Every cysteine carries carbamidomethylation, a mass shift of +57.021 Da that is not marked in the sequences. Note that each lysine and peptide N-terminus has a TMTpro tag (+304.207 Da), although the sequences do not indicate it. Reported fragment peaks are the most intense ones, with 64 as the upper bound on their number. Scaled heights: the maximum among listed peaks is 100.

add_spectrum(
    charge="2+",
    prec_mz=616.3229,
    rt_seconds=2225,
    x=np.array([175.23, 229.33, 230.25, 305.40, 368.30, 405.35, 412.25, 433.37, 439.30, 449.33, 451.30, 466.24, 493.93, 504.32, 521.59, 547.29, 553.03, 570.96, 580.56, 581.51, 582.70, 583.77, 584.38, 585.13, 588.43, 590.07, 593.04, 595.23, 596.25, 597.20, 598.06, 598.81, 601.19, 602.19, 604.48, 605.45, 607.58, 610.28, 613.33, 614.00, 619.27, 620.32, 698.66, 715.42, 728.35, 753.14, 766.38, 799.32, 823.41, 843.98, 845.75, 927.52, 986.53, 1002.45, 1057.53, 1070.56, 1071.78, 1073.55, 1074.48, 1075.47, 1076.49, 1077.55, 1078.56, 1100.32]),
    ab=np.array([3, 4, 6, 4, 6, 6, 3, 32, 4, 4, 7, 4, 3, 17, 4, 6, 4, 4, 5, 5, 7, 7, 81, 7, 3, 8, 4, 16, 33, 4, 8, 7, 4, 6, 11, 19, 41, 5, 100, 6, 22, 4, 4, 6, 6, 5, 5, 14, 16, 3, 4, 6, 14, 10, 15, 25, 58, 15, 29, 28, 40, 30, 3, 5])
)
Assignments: y1 at 175.23, a1 at 405.35, b1 at 433.37, y4 at 466.24, b2 at 504.32, y5-NH3 at 596.25, y5-NH3 iso1 at 597.20, precursor-H2O++ at 607.58, y5 at 613.33, b3 at 619.27, b3 iso1 at 620.32, y6 at 728.35, b4 at 766.38, y7 at 799.32, b5 at 823.41, b6 at 986.53, b7 at 1057.53
Hits:
  QADFGYAR (0.99)
Mods: only the fixed ones
Molecular formula: C49[13C]7H83N13[15N]2O16
Monoisotopic mass: 1230.6318 Da
Protein: EGF domain-specific O-linked N-acetylglucosamine transferase (EOGT, Q5NDL2)
Protein's organism: Homo sapiens

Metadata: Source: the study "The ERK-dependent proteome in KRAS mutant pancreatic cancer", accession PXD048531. The sample analysed here came from Homo sapiens. Sample conditions: material: cultured cells; health: pancreatic ductal adenocarcinoma (KRAS mutant); extract: total peptides (global proteome); multiplexed conditions: SCH772984 1 uM vs vehicle (DMSO), 1 h and 24 h; fraction: 15. Protease used: trypsin. MS/MS on Orbitrap Fusion Lumos, fragmentation by CID. Expect fragment mass errors of up to 0.5 m/z.